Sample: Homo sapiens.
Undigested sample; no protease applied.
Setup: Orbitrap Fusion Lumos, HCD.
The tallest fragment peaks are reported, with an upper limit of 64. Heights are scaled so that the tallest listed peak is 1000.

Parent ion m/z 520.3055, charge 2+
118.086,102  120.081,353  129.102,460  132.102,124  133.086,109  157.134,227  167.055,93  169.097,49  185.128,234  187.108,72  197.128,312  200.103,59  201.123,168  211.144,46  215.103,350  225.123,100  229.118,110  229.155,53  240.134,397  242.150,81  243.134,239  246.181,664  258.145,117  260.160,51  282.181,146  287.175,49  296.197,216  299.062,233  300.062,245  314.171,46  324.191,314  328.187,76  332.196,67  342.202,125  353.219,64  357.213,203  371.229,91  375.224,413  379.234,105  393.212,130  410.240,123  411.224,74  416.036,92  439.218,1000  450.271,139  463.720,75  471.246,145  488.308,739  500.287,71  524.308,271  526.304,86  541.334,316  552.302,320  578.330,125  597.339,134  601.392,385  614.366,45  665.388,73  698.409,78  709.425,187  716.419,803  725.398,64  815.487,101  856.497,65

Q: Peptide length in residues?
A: It has 9 residues.

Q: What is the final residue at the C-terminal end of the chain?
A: V (valine).

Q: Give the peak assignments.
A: y1 +V at 118.086, y2 +K at 246.181, y3 +E at 375.224, y4 +I at 488.308, y5 +I at 601.392, y6 +D at 716.419, y7 +V at 815.487, b2 +[Gln->pyro-Glu]-QL at 225.123, b3 +V at 324.191, b4 +D at 439.218, b5 +I at 552.302, b6 +I at 665.388, y2-NH3 at 229.155, y3-H2O at 357.213, y6-H2O at 698.409, a2 at 197.128, a3 at 296.197, a4 at 411.224, a5 at 524.308, internal VD-CO at 187.108, internal DI-CO at 201.123, internal VD at 215.103, internal DI at 229.118, internal EK-H2O at 240.134, internal IE at 243.134, internal EK at 258.145, internal LVD at 328.187, internal DII at 342.202, internal IEK-H2O at 353.219, internal IEK at 371.229, internal DIIE at 471.246

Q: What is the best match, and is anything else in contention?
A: [Gln->pyro-Glu]-QLVDIIEKV
Certainty: near certain, 99%
Runners-up: none

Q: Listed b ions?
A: b2, b3, b4, b5 and b6.

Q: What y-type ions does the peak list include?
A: y1, y2, y3, y4, y5, y6 and y7.

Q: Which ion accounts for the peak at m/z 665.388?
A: m/z: 665.388 | Ion: b6 | Description: the first 6 residues (QLVDII), charge 1+

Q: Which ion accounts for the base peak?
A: Assignment for m/z 439.218: b4, i.e. the first 4 residues (QLVD), charge 1+.